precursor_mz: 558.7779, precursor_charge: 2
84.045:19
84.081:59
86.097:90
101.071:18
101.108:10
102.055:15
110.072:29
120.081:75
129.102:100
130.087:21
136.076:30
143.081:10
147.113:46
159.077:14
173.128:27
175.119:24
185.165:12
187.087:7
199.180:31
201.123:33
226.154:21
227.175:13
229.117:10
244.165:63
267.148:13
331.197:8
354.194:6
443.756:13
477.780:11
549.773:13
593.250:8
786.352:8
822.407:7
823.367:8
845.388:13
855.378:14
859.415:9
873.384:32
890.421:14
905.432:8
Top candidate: FFDRGYSPK
Match confidence: 99%
PTMs: none
Chemical formula: C53H73N13O14
Share of listed intensity explained: 56%
Organism: Homo sapiens
Neutral mass: 1115.541 Da
Residues the ladder does not order: R4-Y6
Ion assignments: {"y1+": 147.113, "y2+": 244.165, "y3+": 331.197, "y6++": 354.194, "y7+": 822.407, "b6+": 786.352, "b7+": 873.384, "y1-H2O+": 129.102, "y1-NH3+": 130.087, "y2-H2O+": 226.154, "b7-H2O+": 855.378, "a2+": 267.148, "a7+": 845.388, "parent-H2O++": 549.773, "immonium K-NH3": 84.081, "immonium K": 101.108, "immonium F": 120.081, "immonium Y": 136.076}

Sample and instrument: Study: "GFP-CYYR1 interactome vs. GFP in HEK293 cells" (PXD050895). Sample: Homo sapiens. Recorded for this sample: strain: HEK293; material: cell lysate; extract: GFP-Trap affinity pull-down. Digestion of the proteins employed trypsin. Instrument and fragmentation method: Q Exactive HF-X, HCD.